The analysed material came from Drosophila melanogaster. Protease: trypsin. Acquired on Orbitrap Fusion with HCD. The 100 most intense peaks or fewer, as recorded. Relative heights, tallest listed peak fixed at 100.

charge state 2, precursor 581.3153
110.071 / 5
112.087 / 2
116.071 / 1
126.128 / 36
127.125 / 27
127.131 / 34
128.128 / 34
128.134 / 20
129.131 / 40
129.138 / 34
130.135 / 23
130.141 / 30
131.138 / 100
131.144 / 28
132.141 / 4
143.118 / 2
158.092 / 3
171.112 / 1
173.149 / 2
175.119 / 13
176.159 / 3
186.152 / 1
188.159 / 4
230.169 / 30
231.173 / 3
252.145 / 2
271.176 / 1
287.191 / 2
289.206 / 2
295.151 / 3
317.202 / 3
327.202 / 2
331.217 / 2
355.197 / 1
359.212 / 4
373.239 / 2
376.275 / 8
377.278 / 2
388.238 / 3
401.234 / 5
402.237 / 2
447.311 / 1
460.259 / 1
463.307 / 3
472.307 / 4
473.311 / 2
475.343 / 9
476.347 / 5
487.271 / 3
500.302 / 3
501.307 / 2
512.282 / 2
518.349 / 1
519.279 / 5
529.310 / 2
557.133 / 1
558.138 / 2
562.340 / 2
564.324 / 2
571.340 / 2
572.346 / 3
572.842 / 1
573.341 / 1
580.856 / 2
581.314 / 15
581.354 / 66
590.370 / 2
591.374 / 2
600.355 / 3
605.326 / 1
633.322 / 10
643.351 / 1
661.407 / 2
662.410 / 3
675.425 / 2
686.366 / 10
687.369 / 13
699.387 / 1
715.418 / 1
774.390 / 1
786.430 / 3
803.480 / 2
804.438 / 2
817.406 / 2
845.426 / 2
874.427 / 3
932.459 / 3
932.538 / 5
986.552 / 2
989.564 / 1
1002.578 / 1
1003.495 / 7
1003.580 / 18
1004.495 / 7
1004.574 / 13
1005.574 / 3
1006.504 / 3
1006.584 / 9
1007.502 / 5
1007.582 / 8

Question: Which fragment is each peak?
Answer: 175.119: y1 +R, 529.310: y5, 643.351: y6 +N, 774.390: y7 +M, 845.426: y8 +A, 317.202: b1 +(tmt)-S, 388.238: b2 +A, 519.279: b3 +M, 633.322: b4 +N, 817.406: b6 +PS, 874.427: b7 +G, 158.092: y1-NH3, 271.176: y2-NH3, 512.282: y5-NH3, 289.206: a1, 605.326: a4, 581.314: parent²⁺, 112.087: imm R-NH3, 230.169: intact tag, 126.128: tag reporter, 127.125: tag reporter, 127.131: tag reporter, 128.128: tag reporter, 128.134: tag reporter, 129.131: tag reporter, 129.138: tag reporter, 130.135: tag reporter, 130.141: tag reporter, 131.138: tag reporter, 131.144: tag reporter, 132.141: tag reporter isotope, 231.173: intact tag isotope

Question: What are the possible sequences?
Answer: (tmt)-SAMNPSGIR
Conf.: near certain

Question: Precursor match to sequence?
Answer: theoretical_mz=581.3160; error=-1.2 ppm.